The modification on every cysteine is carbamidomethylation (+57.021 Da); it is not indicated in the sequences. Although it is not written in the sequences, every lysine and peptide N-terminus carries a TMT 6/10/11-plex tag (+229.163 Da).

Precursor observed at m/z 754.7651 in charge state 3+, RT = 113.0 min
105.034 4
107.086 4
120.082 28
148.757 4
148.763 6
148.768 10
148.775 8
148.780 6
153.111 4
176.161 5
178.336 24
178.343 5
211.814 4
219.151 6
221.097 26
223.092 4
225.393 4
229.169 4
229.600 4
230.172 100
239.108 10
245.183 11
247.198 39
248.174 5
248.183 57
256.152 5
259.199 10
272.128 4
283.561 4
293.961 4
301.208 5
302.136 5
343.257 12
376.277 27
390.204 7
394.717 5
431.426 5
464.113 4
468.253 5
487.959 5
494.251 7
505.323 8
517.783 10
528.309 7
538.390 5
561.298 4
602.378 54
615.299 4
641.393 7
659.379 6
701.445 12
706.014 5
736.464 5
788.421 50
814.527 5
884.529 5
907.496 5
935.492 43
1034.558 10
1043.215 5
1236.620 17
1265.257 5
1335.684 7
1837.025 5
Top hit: CLVGEFVSDVLLVPEK (very strong)
Molecular formula: C98[13C]8H174N20[15N]2O29S; Calculated mass: 2261.2747 Da; Precursor mass error: -0.5 ppm; Intensity explained: 49%; Bond coverage: 12 of 15; Organism: Homo sapiens; Observed mass: 2261.273 Da; Residues whose order the peaks leave open: L2-G4, S8-D9
What each peak is: 376.277 is y(1) | 505.323 is y(2) | 602.378 is y(3) | 701.445 is y(4) | 814.527 is y(5) | 390.204 is b(1) | 659.379 is b(4) | 788.421 is b(5) | 935.492 is b(6) | 1034.558 is b(7) | 1236.620 is b(9) | 1335.684 is b(10) | 907.496 is a(6) | 302.136 is internal-VSD | 120.082 is immonium F | 230.172 is whole tag

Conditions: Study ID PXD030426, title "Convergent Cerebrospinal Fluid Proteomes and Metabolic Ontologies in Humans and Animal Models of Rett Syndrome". Organisms in this study: Homo sapiens and Rattus norvegicus. The peptides come from proteins digested with trypsin. The peptide ions were fragmented by HCD; the mass spectrometer was Orbitrap Fusion Lumos.